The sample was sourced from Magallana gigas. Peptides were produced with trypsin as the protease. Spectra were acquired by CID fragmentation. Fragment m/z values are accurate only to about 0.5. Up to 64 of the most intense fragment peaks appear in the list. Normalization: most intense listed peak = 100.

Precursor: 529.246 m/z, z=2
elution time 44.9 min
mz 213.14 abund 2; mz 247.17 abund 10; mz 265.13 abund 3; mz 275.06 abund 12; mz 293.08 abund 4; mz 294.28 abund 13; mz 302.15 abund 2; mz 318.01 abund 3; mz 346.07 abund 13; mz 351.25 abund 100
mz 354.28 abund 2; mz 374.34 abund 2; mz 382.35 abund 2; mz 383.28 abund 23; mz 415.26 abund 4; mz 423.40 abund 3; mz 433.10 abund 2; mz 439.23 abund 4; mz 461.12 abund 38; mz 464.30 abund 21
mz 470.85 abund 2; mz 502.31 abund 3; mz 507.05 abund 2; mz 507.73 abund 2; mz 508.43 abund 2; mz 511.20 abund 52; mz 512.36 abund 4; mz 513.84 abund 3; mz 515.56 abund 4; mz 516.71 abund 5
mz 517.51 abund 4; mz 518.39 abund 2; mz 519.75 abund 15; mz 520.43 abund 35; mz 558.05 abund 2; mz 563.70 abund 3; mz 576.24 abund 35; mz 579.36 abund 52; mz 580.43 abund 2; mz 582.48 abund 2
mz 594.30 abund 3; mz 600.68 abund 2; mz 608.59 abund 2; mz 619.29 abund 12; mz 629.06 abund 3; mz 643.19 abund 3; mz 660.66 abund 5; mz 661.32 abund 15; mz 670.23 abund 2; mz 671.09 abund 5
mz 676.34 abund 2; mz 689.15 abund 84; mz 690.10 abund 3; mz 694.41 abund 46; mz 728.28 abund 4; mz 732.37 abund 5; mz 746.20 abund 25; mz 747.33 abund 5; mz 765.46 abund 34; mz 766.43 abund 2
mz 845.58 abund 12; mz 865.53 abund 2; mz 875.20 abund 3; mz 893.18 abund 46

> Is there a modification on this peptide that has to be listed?
No modifications to list.

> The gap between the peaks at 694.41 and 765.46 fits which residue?
Gap: 71.05 | Match: alanine (A) | Residue mass: 71.04

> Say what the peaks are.
294.28 → y2 +FK
351.25 → y3 +G
464.30 → y4 +I
579.36 → y5 +D
694.41 → y6 +D
765.46 → y7 +A
383.28 → y7^2
293.08 → b2 +EY
594.30 → b5 +ADD
676.34 → y6-H2O
275.06 → b2-H2O
346.07 → b3-H2O
461.12 → b4-H2O
576.24 → b5-H2O
746.20 → b7-H2O
265.13 → a2
520.43 → p-H2O^2
580.43 → y5 M+1
766.43 → y7 M+1

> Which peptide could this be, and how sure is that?
1. EYADDIGFK 0.99

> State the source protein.
Small ribosomal subunit protein uS14 (CGI_10001106, K1PVF2), residues 45 to 53; the same sequence is also encoded elsewhere (other genes: 1).